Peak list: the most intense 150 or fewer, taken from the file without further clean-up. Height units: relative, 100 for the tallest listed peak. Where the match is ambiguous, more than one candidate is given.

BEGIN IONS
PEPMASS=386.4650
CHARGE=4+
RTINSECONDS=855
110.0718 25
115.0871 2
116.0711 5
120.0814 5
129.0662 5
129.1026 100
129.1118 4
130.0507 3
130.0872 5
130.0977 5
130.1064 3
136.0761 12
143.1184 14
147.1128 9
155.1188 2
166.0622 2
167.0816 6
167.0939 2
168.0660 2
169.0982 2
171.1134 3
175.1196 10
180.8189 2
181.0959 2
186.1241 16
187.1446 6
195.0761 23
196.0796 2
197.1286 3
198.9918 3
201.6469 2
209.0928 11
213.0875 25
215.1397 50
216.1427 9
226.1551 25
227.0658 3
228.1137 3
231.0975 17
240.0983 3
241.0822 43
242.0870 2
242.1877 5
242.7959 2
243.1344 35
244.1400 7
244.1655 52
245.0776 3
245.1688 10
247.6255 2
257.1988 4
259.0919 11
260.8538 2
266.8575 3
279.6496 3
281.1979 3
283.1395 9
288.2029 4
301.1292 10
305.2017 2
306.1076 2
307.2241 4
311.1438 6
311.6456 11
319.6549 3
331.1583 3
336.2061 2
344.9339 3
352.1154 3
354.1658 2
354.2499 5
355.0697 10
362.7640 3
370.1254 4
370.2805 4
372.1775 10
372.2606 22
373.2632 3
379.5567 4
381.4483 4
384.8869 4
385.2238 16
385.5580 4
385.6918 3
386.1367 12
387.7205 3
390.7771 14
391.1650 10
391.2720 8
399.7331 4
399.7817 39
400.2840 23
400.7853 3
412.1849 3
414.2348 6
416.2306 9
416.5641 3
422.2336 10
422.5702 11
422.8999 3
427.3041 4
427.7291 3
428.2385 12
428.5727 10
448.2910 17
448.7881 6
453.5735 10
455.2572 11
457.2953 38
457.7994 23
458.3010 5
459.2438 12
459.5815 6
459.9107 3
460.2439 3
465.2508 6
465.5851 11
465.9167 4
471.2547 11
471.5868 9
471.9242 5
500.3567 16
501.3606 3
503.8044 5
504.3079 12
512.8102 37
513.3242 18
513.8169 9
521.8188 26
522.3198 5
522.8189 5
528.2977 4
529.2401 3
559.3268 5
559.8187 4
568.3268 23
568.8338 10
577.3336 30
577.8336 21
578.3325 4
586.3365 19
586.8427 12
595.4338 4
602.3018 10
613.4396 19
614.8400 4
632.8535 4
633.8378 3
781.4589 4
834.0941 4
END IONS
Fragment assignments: 147.1128 y1 +K; 244.1655 y2 +P; 372.2606 y3 +K; 500.3567 y4 +K; 613.4396 y5 +L; 307.2241 y5^2; 399.7817 y7^2 +GK; 266.8575 y7^3; 457.2953 y8^2 +D; 305.2017 y8^3; 521.8188 y9^2 +E; 586.3365 y10^2 +E; 243.1344 b2 +LE; 372.1775 b3 +E; 129.1026 y1-H2O; 130.0872 y1-NH3; 226.1551 y2-H2O; 354.2499 y3-H2O; 391.2720 y7-NH3^2; 448.2910 y8-H2O^2; 512.8102 y9-H2O^2; 577.3336 y10-H2O^2; 354.1658 b3-H2O; 215.1397 a2; 370.2805 int. KLK; 414.2348 int. DGKL; 427.3041 int. GKLK; 216.1427 a2 13C; 244.1400 b2 13C; 245.1688 y2 13C; 373.2632 y3 13C; 400.2840 y7^2 13C; 400.7853 y7^2 13C2; 448.7881 y8-H2O^2 13C; 457.7994 y8^2 13C; 458.3010 y8^2 13C2; 501.3606 y4 13C; 522.3198 y9^2 13C; 522.8189 y9^2 13C2; 577.8336 y10-H2O^2 13C; 578.3325 y10-H2O^2 13C2; 586.8427 y10^2 13C
ID: LEEEEDGKLKKPK - 0.99
Chemical formula: C67H115N17O24
Precursor mass error: +0.5 ppm
Protein: DNA topoisomerase 1 (TOP1, P11387)
Precursor neutral mass: 1541.831 Da
Stretches of unproven order: L1-E2, G7-K8

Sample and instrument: The sample material stems from Homo sapiens. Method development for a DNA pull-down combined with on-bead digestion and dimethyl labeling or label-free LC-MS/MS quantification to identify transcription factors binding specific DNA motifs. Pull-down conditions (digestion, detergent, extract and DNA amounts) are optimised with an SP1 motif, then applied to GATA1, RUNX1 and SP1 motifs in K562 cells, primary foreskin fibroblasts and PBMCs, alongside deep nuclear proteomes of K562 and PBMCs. Recorded for this sample: treatment: SP1 motif DNA; method: label-free; digestion: trypsin and LysC. The enzyme used for digestion was trypsin. Ions fragmented via HCD.